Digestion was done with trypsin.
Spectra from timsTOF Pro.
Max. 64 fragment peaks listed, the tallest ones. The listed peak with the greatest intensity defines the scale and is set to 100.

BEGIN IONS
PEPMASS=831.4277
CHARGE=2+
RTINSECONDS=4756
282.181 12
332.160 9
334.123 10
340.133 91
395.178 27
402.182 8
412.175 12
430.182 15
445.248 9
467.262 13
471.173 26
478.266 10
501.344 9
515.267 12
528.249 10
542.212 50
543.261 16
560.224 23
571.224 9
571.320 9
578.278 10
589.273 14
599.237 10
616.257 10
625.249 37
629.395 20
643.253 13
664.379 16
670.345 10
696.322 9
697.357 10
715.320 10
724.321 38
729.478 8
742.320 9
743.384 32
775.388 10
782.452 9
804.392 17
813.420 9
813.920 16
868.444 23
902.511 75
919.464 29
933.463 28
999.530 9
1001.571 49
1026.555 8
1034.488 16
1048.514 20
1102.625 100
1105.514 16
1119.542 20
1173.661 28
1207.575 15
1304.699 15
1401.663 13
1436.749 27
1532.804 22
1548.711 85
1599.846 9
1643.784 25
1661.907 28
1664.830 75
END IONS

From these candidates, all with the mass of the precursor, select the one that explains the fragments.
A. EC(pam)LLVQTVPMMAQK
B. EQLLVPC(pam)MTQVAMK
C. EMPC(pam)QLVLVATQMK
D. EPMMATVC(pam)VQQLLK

Candidate D. The b and y ion matches total 1 for A, 1 for B, 2 for C and 9 for D.

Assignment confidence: 99%
Matched peaks: int(MMA) at 334.123; b3-H2O at 340.133; int(C(pam)VQ) at 402.182; b4-H2O at 471.173; y4 at 501.344; b5-H2O at 542.212; b5 at 560.224; y5 at 629.395; b6-H2O at 643.253; b7-H2O at 742.320; y7 at 902.511; y8 at 1001.571; y9 at 1102.625; y10 at 1173.661; y11 at 1304.699; y13 at 1532.804